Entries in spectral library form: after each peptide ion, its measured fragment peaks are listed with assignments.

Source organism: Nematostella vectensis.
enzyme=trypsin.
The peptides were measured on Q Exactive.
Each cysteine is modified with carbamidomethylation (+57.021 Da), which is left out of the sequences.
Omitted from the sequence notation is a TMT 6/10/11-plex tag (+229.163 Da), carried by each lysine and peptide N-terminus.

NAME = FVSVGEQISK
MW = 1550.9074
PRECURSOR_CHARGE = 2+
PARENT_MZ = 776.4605
        m/z  norm. int.         ion
   1533.897          10
   1487.786           4
   1485.899           3
   1394.782          65
   1393.786          15
   1377.748           3
   1376.765           7
   1330.770           2
   1322.748          11
   1314.643           3
   1194.650           2
   1176.644           4          b9
   1175.678          19          y9
   1157.658           2      y9-H2O
   1089.609          10          b8
   1076.611          32          y8
    989.579          10          y7
    976.527          19          b7
    948.532           3          a7
    890.510          31          y6
    865.500           4
    848.468          16          b6
    833.490           6          y5
    820.467           4
    744.454          16
    733.385           4
    719.424           8          b5
    704.448          12          y4
    687.421           3      y4-NH3
    680.341           2
    662.405          14          b4
    661.869           3
    644.394           7      b4-H2O
    634.410           5          a4
    576.389          14          y3
    563.337          27          b3
    545.327           4      b3-H2O
    535.343           3          a3
    476.305          32          b2
    463.306          31          y2
    448.310          10          a2
    433.296           2
    377.237          48          b1
    376.274          26          y1
    349.242          18          a1
    345.195           3
    329.238           3
    315.128           3 internal-GEQ
    306.177           2
    301.242           4
    273.211           2
    248.179           5
    230.169         100     tag ion
    229.166           2
    188.159           8
    176.159          14
    175.118           3
    158.135           4
    140.047           4
    136.075           3
    120.080           2       imm F
    110.071           7
    101.071           2       imm Q
    100.103           2
Match probability: 0.99

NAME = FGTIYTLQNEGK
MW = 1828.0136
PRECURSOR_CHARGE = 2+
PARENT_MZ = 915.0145
        m/z  norm. int.         ion
   1811.003          13
   1764.948           8
   1671.889          48
   1670.890          19
   1653.872           8
   1627.853           2
   1607.820           3
   1599.850          10
   1453.757           4         b11
   1452.785          16         y11
   1396.727          10         b10
   1395.760           4         y10
   1294.718           7          y9
   1267.681           9          b9
   1181.633          31          y8
   1164.607           3      y8-NH3
   1153.644          12          b8
   1042.614           3
   1025.584          12          b7
   1024.508           2
   1018.569          20          y7
   1007.573           6      b7-H2O
    997.587           3          a7
    917.523          16          y6
    912.500          22          b6
    894.492           6      b6-H2O
    892.999          11
    868.468           3
    811.452          24          b5
    804.439          17          y5
    786.424           5      y5-H2O
    783.458           7          a5
    676.380          22          y4
    659.351           4      y4-NH3
    648.390          30          b4
    630.379           5      b4-H2O
    620.395          11          a4
    604.366           4
    576.367           2
    562.338          13          y3
    544.327           4      y3-H2O
    535.307          37          b3
    517.294           4      b3-H2O
    507.312          11          a3
    491.281           6 internal-IYTL
    434.259          14          b2
    433.296          37          y2
    377.237          23          b1
    376.275          22          y1
    349.243          14          a1
    345.196           3
    248.180           6
    230.170         100     tag ion
    229.166           3
    188.159           9
    176.159          15
    175.118           3
    168.065           2
    158.135           6
    140.047           6
    136.076           4       imm Y
    120.081           3       imm F
    110.071           5
    101.071           2       imm Q
Match probability: 0.99

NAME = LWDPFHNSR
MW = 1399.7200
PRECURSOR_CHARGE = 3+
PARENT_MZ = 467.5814
        m/z  norm. int.         ion
    934.651          21
    888.477           3          b5
    860.484           4          a5
    776.523           4
    757.372          24          y6
    741.410           4          b4
    670.303           8
    660.319          36          y5
    653.431           2
    644.359          89          b3
    643.293           2      y5-NH3
    572.375           4
    546.358           3
    529.332          14          b2
    515.301           9
    513.251         100          y4
    501.337          11          a2
    496.225           8      y4-NH3
    495.241           3      y4-H2O
    486.302           1
    453.221           2
    412.274           2
    399.176           1 internal-FHN
    382.186           2 internal-PFH
    376.274           2
    376.193          33          y3
    369.255           2
    359.166           8      y3-NH3
    356.167           2
    343.253          31          b1
    342.140           3
    341.156           1
    339.140           1 internal-HNS
    315.258          11          a1
    313.128           1
    300.172           2
    291.167           2
    285.133           7 internal-FH
    268.107           1
    262.150           9          y2
    262.122           1
    252.108          10 internal-HN
    248.180           3
    245.127           4      y2-NH3
    235.082           2
    230.170          29     tag ion
    217.133          23
    211.086           1
    207.087           2
    202.082           2 internal-NS
    188.159           2
    176.159           4
    175.119          18          y1
    166.061           2
    159.091          10       imm W
    158.092           4      y1-NH3
    157.133           1
    155.092           2
    136.075           2
    120.081          25       imm F
    116.071           2
    115.087           2
    112.087           4   imm R-NH3
    110.071          75       imm H
Match probability: 0.99

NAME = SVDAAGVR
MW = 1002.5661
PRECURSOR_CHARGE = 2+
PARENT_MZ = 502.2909
        m/z  norm. int.         ion
    961.488           5
    846.440         100
    846.383          25
    845.445          28
    845.383          11
    829.454           9          b7
    828.423          15
    801.465          10          a7
    774.406          18
    774.349           5
    732.352          22
    730.391          80          b6
    716.375           4
    687.375          10          y7
    675.332          15
    673.370          27          b5
    659.327          19
    645.374           6          a5
    618.310           7
    602.333          35          b4
    590.315          11
    588.308          10          y6
    531.296          69          b3
    505.227          12
    493.285          11 parent-H2O²⁺
    477.231           5
    473.282          94          y5
    433.296           3
    416.269          10          b2
    403.221           4
    401.177           4
    388.274           6          a2
    385.219           5      y4-NH3
    376.275           4
    369.187           5
    345.196          12
    337.188           7
    329.193           4
    317.201          19          b1
    314.181          13      y3-NH3
    312.166           9
    301.670           4
    273.211           4
    271.176           5
    257.160           9      y2-NH3
    255.144          19
    248.180          11
    230.169          55     tag ion
    215.113           4
    212.139           4
    188.159          12
    176.159          12
    175.118         100          y1
    158.092          39      y1-NH3
    157.108           4      y1-H2O
    157.097           7 internal-GV
    142.097           6
    140.081           4
    116.071          11
    115.087          13
    113.071           3
    112.087          17   imm R-NH3
    110.071           6
    102.055           4
Match probability: 0.99

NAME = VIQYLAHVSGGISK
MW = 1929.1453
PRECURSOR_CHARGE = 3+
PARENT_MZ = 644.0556
        m/z  norm. int.         ion
   1354.762           1         b11
   1286.833           3
   1240.720           2          b9
   1222.710           1      b9-H2O
   1153.687           2          b8
   1125.692           2          a8
   1084.624           1          y9
   1054.619          14          b7
   1026.624           9          a7
   1013.590           5          y8
    917.560          47          b6
    916.559           1
    889.565           2          a6
    876.531          16          y7
    846.524          26          b5
    845.527           1
    818.528           2          a5
    777.462          44          y6
    776.462           2
    759.452           2      y6-H2O
    733.441          29          b4
    732.439           1
    705.446           2          a4
    690.431          14          y5
    633.410           6          y4
    576.389           3          y3
    570.378          16          b3
    569.375           1
    463.306          15          y2
    442.321           5          b2
    376.274           7          y1
    329.237           6          b1
    324.164           1 internal-HVS
    308.170           2 internal-AHV
    301.242           2          a1
    285.693           3
    237.133           5 internal-HV
    230.169          14     tag ion
    209.139           7 internal-HV-CO
    209.102           5 internal-AH
    192.075           1
    188.158           1
    181.107           5 internal-AH-CO
    176.159           2
    136.075          10       imm Y
    120.080           1
    110.071         100       imm H
Match probability: 0.99

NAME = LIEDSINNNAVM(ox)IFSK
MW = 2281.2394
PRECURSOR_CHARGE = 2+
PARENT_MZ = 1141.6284
        m/z  norm. int.         ion
   2265.237           3
   2219.247         100
   2202.219          26
   2184.209           3
   2061.124           5
   2044.100           3
   1877.003           3
   1634.872           3
   1518.846           4   y12-CH4SO
   1495.795           3   b12-CH4SO
   1412.754           6         b11
   1395.729           2     b11-NH3
   1384.761           3         a11
   1318.726           6   y10-CH4SO
   1313.687          14         b10
   1296.663           5     b10-NH3
   1242.649           9          b9
   1225.625           4      b9-NH3
   1204.684           3    y9-CH4SO
   1128.608           7          b8
   1109.626          11 parent-CH4SO²⁺
   1101.118          10
   1090.644           5    y8-CH4SO
   1089.103           2
   1082.098           5
   1014.565          10          b7
    976.601           6    y7-CH4SO
    905.563           8    y6-CH4SO
    900.521          12          b6
    882.511           3      b6-H2O
    872.526           5          a6
    870.493           4          y5
    806.495          24    y5-CH4SO
    787.437          21          b5
    769.427           3      b5-H2O
    759.441           2          a5
    723.459          13          y4
    700.406          41          b4
    628.422           2
    610.374          27          y3
    585.379          15          b3
    557.385           4          a3
    489.359           3
    463.307          26          y2
    456.337          21          b2
    428.342           5          a2
    376.275          26          y1
    343.253          41          b1
    315.258          18          a1
    307.104           2
    301.243           4
    273.212           2
    248.180           3
    230.170          74     tag ion
    229.166           2
    229.093           2 internal-NN
    188.159           6
    176.159          11
    175.119           2
    158.136           3
    140.047           5
    120.081           3       imm F
    110.071           3
    100.103           2
Match probability: 0.99